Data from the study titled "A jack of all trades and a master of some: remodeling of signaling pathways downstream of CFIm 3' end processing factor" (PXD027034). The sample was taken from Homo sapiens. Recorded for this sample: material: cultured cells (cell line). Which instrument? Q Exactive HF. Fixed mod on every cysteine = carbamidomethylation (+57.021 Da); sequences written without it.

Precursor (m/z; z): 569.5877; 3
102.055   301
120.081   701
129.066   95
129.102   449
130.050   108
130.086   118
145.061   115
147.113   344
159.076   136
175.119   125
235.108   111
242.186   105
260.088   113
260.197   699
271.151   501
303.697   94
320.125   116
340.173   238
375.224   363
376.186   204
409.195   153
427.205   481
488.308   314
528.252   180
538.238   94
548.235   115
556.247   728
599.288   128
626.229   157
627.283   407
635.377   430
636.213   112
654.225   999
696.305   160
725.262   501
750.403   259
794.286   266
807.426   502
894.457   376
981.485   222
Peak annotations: -
Best hit: no reliable match
Measured neutral mass: 1705.741 Da